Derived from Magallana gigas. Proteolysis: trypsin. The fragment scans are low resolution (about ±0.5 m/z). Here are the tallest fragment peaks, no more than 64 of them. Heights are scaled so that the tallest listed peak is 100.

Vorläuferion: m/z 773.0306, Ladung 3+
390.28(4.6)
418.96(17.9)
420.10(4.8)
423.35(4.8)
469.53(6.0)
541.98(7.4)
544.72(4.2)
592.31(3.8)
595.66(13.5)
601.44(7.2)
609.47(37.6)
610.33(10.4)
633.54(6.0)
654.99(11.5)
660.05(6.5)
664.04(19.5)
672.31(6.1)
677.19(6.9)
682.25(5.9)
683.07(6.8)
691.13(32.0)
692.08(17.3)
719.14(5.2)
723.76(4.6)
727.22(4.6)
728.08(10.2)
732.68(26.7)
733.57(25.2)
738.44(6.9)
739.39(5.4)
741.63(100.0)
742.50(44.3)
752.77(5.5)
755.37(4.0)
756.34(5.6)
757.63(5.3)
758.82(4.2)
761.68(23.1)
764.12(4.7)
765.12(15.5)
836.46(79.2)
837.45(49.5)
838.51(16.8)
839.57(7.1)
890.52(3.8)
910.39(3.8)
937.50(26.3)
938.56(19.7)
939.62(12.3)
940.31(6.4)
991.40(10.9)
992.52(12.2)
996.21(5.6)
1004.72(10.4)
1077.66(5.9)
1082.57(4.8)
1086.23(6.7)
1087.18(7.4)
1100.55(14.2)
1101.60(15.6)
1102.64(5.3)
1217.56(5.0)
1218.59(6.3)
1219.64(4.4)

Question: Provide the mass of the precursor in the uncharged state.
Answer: M = (m/z − 1.00728) × 3 = 2316.070 Da.

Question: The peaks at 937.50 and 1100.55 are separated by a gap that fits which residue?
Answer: That is a gap of 163.05, so it matches tyrosine (Y) (residue mass 163.06).

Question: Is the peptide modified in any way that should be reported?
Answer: No.

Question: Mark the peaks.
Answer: 418.96 -> y7++ | 609.47 -> b10++ | 654.99 -> y11-H2O++ | 664.04 -> y11++ | 691.13 -> b11++ | 741.63 -> b12++ | 836.46 -> y7+ | 837.45 -> y7+ 13C | 937.50 -> y8+ | 938.56 -> y8+ 13C | 991.40 -> b8+ | 1004.72 -> b17++ | 1086.23 -> b18++ | 1100.55 -> y9+ | 1217.56 -> b10+

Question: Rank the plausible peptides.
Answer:
1. WVHPEIDNPEYTPDSNLYK	99%

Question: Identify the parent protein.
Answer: Calreticulin (CGI_10015917, K1Q4S7), residues 388 to 406; number of other genes with the same peptide: 5.

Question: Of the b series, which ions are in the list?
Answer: b8, b10, b11, b12, b17 and b18.